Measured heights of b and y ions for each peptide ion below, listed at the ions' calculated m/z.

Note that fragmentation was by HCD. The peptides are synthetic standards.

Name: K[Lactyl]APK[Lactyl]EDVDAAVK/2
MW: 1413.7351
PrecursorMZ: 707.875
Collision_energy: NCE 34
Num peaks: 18
147.113 16 y1
246.181 7 y2
272.160 17 b2
317.218 3 y3
369.213 2 b3
388.255 12 y4
456.737 2 b7^2
503.282 7 y5
523.772 3 y9^2
572.298 100 y10^2
602.351 7 y6
607.817 5 y11^2
717.378 6 y7
846.420 15 y8
1046.536 9 y9
1098.531 3 b9
1143.589 71 y10
1214.626 4 y11

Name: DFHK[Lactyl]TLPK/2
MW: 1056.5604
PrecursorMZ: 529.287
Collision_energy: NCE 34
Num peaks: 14
147.113 28 y1
244.166 100 y2
263.103 1 b2
351.166 1 b5^2
357.250 9 y3
398.240 63 y6^2
400.162 26 b3
458.297 9 y4
471.774 15 y7^2
600.278 18 b4
658.413 34 y5
701.325 27 b5
795.472 24 y6
814.409 12 b6

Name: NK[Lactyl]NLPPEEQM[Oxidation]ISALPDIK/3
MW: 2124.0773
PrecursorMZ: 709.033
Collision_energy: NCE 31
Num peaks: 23
147.113 83 y1
260.197 90 y2
315.166 62 b2
372.219 3 y7^2
375.224 6 y3
429.209 44 b3
472.277 100 y4
497.746 13 b8^2
542.293 46 b4
566.308 16 y10^2
585.361 31 y5
639.346 8 b5
656.398 30 y6
695.350 15 y12^2
743.430 73 y7
770.869 4 b13^2
792.403 34 y14^2
856.514 32 y8
865.441 2 b7
994.484 4 b8
1003.549 23 y9
1122.543 7 b9
1269.578 5 b10

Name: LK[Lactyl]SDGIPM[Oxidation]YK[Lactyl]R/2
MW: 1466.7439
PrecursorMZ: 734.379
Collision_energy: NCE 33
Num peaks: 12
175.119 33 y1
314.207 44 b2
375.235 4 y2
401.239 10 b3
534.263 5 y8^2
538.298 7 y3
573.288 14 b5
782.387 100 y5
895.471 10 y6
952.492 21 y7
1067.519 21 y8
1154.551 82 y9

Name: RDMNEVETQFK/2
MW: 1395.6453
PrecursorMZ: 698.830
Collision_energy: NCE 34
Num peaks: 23
147.113 53 y1
272.135 12 b2
294.181 81 y2
323.634 6 b5^2
373.169 7 b6^2
403.176 4 b3
422.240 8 y3
437.690 8 b7^2
488.214 8 b8^2
517.219 8 b4
523.287 22 y4
646.261 68 b5
652.330 10 y5
745.330 59 b6
751.398 5 y6
874.372 95 b7
880.441 2 y7
975.420 44 b8
994.484 3 y8
1103.479 100 b9
1125.525 4 y9
1240.551 6 y10
1250.547 29 b10

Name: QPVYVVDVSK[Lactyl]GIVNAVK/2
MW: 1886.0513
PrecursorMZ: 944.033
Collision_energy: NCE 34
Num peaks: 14
147.113 100 y1
226.119 48 b2
246.181 39 y2
325.187 77 b3
431.261 57 y4
530.330 44 y5
700.435 53 y7
900.551 24 y8
987.583 56 y9
1086.652 27 y10
1201.679 94 y11
1300.747 86 y12
1399.816 27 y13
1562.879 25 y14

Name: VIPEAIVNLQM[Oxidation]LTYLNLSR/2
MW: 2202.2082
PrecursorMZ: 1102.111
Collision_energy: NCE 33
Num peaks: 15
175.119 79 y1
213.160 16 b2
262.151 37 y2
375.235 14 y3
489.278 60 y4
510.292 100 b5
602.362 38 y5
765.425 59 y6
866.473 55 y7
979.557 45 y8
1126.593 36 y9
1254.651 53 y10
1367.735 28 y11
1481.778 62 y12
1580.846 45 y13

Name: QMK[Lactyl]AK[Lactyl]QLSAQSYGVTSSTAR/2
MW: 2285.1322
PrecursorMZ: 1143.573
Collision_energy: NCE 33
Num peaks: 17
175.119 42 y1
246.156 18 y2
347.204 14 y3
434.236 17 y4
521.268 32 y5
622.315 88 y6
721.384 10 y7
778.389 63 y15^2
778.405 63 y8
941.469 33 y9
1028.501 55 y10
1156.559 40 y11
1227.596 43 y12
1314.628 100 y13
1427.713 44 y14
1555.771 34 y15
1755.887 9 y16